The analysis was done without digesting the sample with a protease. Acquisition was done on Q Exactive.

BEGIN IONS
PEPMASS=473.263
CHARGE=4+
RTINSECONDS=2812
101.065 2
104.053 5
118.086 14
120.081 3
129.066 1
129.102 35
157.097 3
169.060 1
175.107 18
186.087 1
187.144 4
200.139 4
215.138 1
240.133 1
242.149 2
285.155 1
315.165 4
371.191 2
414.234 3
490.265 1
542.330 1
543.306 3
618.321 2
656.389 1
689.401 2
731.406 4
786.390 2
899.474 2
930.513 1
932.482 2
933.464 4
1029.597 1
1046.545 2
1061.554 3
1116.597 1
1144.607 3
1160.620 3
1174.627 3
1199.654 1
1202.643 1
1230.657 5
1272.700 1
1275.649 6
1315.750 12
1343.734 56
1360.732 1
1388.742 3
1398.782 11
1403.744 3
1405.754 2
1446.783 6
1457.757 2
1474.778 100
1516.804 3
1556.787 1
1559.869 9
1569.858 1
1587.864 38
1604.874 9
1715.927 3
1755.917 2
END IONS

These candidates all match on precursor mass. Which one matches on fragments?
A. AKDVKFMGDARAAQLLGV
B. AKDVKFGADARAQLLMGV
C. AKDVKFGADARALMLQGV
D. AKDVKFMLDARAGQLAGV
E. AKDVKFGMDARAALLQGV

AKDVKFGADARALMLQGV, choice C. Ion matches (b and y): 8 for A, 12 for B, 15 for C, 9 for D and 11 for E.

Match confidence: near certain
Ions assigned:
1474.78: b14
1343.73: b13
1587.86: b15
175.11: y2
118.09: y1
1315.75: a13
1559.87: a15
1446.78: a14
1230.66: b12
104.05: imm(M)
200.14: b2
731.41: y7
315.17: b3
1144.61: y11
414.23: b4
120.08: imm(F)
157.10: y2-H2O
1715.93: b16
1457.76: b14-NH3
1755.92: b17-NH3
932.48: b9
689.40: b6
242.15: int. LQ
542.33: b5
285.16: y3-H2O
186.09: int. QG
129.07: int. GA
1569.86: b15-H2O
490.27: int. DVKF